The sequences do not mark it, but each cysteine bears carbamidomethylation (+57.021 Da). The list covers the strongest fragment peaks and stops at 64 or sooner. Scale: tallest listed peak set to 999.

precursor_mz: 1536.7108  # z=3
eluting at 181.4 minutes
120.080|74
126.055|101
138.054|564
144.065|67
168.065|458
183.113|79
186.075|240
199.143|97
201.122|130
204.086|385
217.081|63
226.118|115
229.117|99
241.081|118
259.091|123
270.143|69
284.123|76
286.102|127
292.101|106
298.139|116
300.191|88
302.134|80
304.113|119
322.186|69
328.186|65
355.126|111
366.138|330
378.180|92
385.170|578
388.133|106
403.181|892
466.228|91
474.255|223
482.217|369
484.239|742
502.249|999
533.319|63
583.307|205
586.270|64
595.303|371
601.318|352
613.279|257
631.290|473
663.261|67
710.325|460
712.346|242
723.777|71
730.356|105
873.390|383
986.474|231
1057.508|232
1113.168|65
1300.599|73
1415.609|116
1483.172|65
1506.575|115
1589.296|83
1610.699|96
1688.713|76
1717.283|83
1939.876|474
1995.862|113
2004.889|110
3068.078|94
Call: VSDTVVEPYNATLSIHQLVEN(+0.98)TDETYCIDNEALYDICFR
Assignment confidence: toss-up, 40%
Alternatives: VSDTVVEPYNATLSIHQ(+0.98)LVENTDETYCIDNEALYDICFR - long shot, 30%; VSDTVVEPYN(+0.98)ATLSIHQLVENTDETYCIDNEALYDICFR - long shot, 10%; VSDTVVEPYNATLSIHQLVENTDETYCIDNEALYDICFR at M+1 - long shot, 5%
Source protein: Tubulin beta-3 chain (TUBB3, Q13509) | Protein's organism: Homo sapiens | Precursor neutral mass: 4607.111 Da
Marked peaks (best match):
- imm(F), 120.080
- internal-TV-H2O, 183.113
- internal-VV, 199.143
- internal-TV, 201.122
- internal-DT, 217.081
- internal-VE, 229.117
- b3-H2O, 284.123
- internal-SDT-H2O, 286.102
- internal-TVV, 300.191
- b3, 302.134
- internal-SDT, 304.113
- y2, 322.186
- internal-VVE, 328.186
- b4-H2O, 385.170
- b4, 403.181
- a5, 474.255
- y3, 482.217
- b5-H2O, 484.239
- b5, 502.249
- b6-H2O, 583.307
- y4, 595.303
- b6, 601.318
- y5, 710.325
- b7-H2O, 712.346
- b7, 730.356
- y6, 873.390
- y7, 986.474
- y8, 1057.508
- y10, 1300.599
- y11, 1415.609
- y28++, 1717.283
- y32++, 1939.876

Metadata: The analysed material came from Homo sapiens. Sample details: method: strong cation exchange fractionation; extract: strong cation exchange peptide fraction; fraction: SCX fraction 2. The protease used was trypsin. Fragmentation | HCD.